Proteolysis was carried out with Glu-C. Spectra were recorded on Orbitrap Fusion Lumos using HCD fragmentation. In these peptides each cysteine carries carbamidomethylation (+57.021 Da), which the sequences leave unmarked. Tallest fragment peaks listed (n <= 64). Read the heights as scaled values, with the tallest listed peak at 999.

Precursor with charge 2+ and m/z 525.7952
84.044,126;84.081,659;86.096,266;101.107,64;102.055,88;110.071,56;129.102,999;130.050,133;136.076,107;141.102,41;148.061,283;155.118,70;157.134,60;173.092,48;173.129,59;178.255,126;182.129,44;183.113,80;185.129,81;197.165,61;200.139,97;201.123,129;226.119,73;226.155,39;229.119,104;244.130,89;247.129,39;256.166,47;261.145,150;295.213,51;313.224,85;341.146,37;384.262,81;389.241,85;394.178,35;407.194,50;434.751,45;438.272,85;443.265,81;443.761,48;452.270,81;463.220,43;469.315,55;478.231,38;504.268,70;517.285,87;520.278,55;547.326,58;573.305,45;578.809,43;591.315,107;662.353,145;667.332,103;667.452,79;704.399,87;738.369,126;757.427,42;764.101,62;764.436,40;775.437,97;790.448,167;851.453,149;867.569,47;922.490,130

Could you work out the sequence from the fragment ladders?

The precursor sits at m/z 525.7952 with charge 2+, so the neutral mass is 1049.576 Da.

From the C-terminus, the y series, with water plus one proton (19.018) as its origin:
y1 148.061: +129.043 = E
y2 261.145: +113.084 = L/I
y3 389.241: +128.096 = K
y4 504.268: +115.027 = D
y5 667.332: +163.064 = Y
y6 738.369: +71.037 = A
y7 851.453: +113.084 = L/I
y8 922.490: +71.037 = A
From the last y ion to the intact peptide (MH+): 128.09 = K

Reading from the N-terminal end, the b series starts at a proton (1.007):
b2 200.139: +199.132 = a gap (could be A + K, in either order)
b3 313.224: +113.085 = L/I
b4 384.262: +71.038 = A
b5 547.326: +163.064 = Y
b6 662.353: +115.027 = D
b7 790.448: +128.095 = K
Going from the last b ion to the whole peptide (MH+ minus water): 242.12 = a gap (could be E + L/I, or K + N, in either order)

The spectrum is assigned to KALAYDKLE, calculated mass 1049.576 Da. The masses do not tell L from I, so that choice is not read from the ladders.

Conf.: 99%
Fragment annotation: 148.061 = y1 +E, 261.145 = y2 +L, 389.241 = y3 +K, 504.268 = y4 +D, 667.332 = y5 +Y, 738.369 = y6 +A, 851.453 = y7 +L, 922.490 = y8 +A, 200.139 = b2 +KA, 313.224 = b3 +L, 384.262 = b4 +A, 547.326 = b5 +Y, 662.353 = b6 +D, 790.448 = b7 +K, 452.270 = b8++ +L, 130.050 = y1-H2O, 182.129 = b2-H2O, 183.113 = b2-NH3, 295.213 = b3-H2O, 443.265 = b8-H2O++, 443.761 = b8-NH3++, 101.107 = a1, 517.285 = prec-NH3++, 157.134 = AL-CO internal, 185.129 = AL internal, 244.130 = DK internal, 256.166 = ALA internal, 407.194 = YDK internal, 463.220 = LAYD internal, 478.231 = AYDK internal, 520.278 = YDKL internal, 84.044 = imm(E-H2O), 84.081 = imm(K-NH3), 86.096 = imm(L/I), 102.055 = imm(E), 136.076 = imm(Y)